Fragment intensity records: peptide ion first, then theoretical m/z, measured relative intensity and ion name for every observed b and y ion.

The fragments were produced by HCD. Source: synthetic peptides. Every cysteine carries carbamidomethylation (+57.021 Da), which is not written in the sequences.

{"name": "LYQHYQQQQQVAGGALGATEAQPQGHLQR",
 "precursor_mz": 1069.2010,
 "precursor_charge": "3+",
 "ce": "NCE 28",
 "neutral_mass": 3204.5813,
 "productMz": [175.119, 277.155, 303.178, 405.213, 416.262, 418.230, 517.778, 542.272, 582.299, 609.289, 610.342, 632.823, 668.342, 673.318, 696.853, 705.336, 722.852, 753.395, 758.371, 786.881, 815.392, 833.394, 835.453, 845.935, 850.911, 881.453, 907.453, 930.987, 935.963, 961.453, 963.512, 971.482, 995.017, 1034.549, 1089.511, 1122.046, 1123.075, 1163.592, 1187.104, 1217.570, 1251.134, 1264.639, 1332.666, 1335.676, 1345.628, 1392.698, 1444.697, 1505.782, 1515.734, 1690.862, 1761.899],
 "i": [0.09, 0.03, 0.10, 0.04, 0.11, 0.21, 0.05, 0.09, 0.03, 0.10, 0.10, 0.05, 0.03, 0.25, 0.11, 0.13, 0.19, 0.09, 0.07, 0.08, 0.11, 0.12, 1.00, 0.11, 0.15, 0.08, 0.05, 0.05, 0.04, 0.14, 0.19, 0.09, 0.04, 0.24, 0.11, 0.04, 0.07, 0.16, 0.08, 0.13, 0.04, 0.25, 0.06, 0.09, 0.10, 0.45, 0.12, 0.10, 0.10, 0.08, 0.05],
 "assignment": ["y1", "b2", "y2", "b3", "y3", "y7++", "y9++", "b4", "y10++", "b9++", "y5", "y11++", "y12++", "b10++", "y13++", "b5", "b11++", "y14++", "b12++", "b13++", "b14++", "b6", "y7", "y17++", "b15++", "y18++", "b16++", "y19++", "b17++", "b7", "y8", "b18++", "y20++", "y9", "b8", "b21++", "y22++", "y10", "y23++", "b9", "y24++", "y11", "y25++", "y12", "b10", "y13", "b11", "y14", "b12", "y17", "y18"]}

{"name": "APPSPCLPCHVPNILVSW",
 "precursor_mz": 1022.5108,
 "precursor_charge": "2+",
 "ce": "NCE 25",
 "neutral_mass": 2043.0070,
 "productMz": [169.097, 205.097, 266.150, 292.129, 353.182, 391.198, 504.282, 714.332, 723.349, 770.874, 820.402, 827.416, 828.461, 846.423, 876.950, 920.466, 927.530, 938.466, 986.992, 1117.492, 1216.560, 1321.672, 1427.656, 1434.756, 1540.740, 1653.824, 1691.840, 1752.892, 1778.872, 1875.924],
 "i": [0.21, 0.06, 0.06, 0.18, 0.24, 0.04, 0.05, 0.04, 0.23, 0.36, 0.04, 0.71, 0.27, 0.07, 1.00, 0.21, 0.04, 0.14, 0.33, 0.05, 0.49, 0.21, 0.03, 0.02, 0.10, 0.08, 0.21, 0.04, 0.04, 0.22],
 "assignment": ["b2", "y1", "b3", "y2", "b4", "y3", "y4", "b13++", "b7", "b14++", "b8", "b15++", "y7", "y14++", "b16++", "b17++", "y8", "y16++", "y17++", "b10", "b11", "y11", "b13", "y12", "b14", "b15", "y14", "b16", "y15", "y16"]}

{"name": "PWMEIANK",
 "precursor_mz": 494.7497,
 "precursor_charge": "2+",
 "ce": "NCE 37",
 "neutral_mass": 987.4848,
 "productMz": [147.113, 261.156, 284.139, 332.193, 415.180, 445.277, 544.222, 574.320, 705.360, 891.439],
 "i": [0.34, 0.72, 1.00, 0.67, 0.21, 0.35, 0.38, 0.27, 0.55, 0.30],
 "assignment": ["y1", "y2", "b2", "y3", "b3", "y4", "b4", "y5", "y6", "y7"]}

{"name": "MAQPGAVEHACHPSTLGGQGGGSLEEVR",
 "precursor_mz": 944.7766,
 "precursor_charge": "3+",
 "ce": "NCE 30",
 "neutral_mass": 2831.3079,
 "productMz": [175.119, 203.085, 274.187, 331.143, 532.273, 655.323, 772.389, 846.432, 903.453, 956.453, 1024.982, 1031.512, 1088.533, 1089.503, 1139.037, 1145.555, 1203.067, 1251.593, 1258.639, 1289.551, 1543.771],
 "i": [0.03, 0.11, 0.08, 0.21, 0.02, 0.03, 0.19, 0.09, 0.22, 0.04, 0.13, 0.04, 0.11, 0.14, 0.09, 0.24, 0.10, 1.00, 0.09, 0.03, 0.16],
 "assignment": ["y1", "b2", "y2", "b3", "y4", "b7", "y16++", "y8", "y9", "y19++", "y20++", "y10", "y11", "y21++", "y22++", "y12", "y24++", "y25++", "y13", "b12", "y16"]}

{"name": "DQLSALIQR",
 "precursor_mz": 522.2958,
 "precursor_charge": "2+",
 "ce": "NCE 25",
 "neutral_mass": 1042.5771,
 "productMz": [175.119, 244.093, 300.695, 303.178, 344.211, 357.177, 400.753, 416.262, 444.209, 464.782, 515.246, 529.346, 600.383, 628.330, 687.415, 741.414, 800.499, 869.473],
 "i": [0.05, 1.00, 0.01, 0.10, 0.01, 0.22, 0.03, 0.15, 0.06, 0.01, 0.02, 0.19, 0.26, 0.04, 0.88, 0.01, 0.69, 0.01],
 "assignment": ["y1", "b2", "y5++", "y2", "y6++", "b3", "y7++", "y3", "b4", "y8++", "b5", "y4", "y5", "b6", "y6", "b7", "y7", "b8"]}

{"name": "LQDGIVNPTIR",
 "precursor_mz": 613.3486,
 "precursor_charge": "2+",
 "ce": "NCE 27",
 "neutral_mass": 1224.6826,
 "productMz": [175.119, 242.150, 288.203, 357.177, 414.198, 486.303, 527.282, 556.807, 600.346, 626.351, 699.415, 740.394, 812.499, 869.520, 984.547, 1112.606],
 "i": [0.03, 0.39, 0.01, 0.10, 0.08, 0.22, 0.06, 0.07, 0.28, 0.02, 0.55, 0.02, 0.07, 0.26, 1.00, 0.01],
 "assignment": ["y1", "b2", "y2", "b3", "b4", "y4", "b5", "y10++", "y5", "b6", "y6", "b7", "y7", "y8", "y9", "y10"]}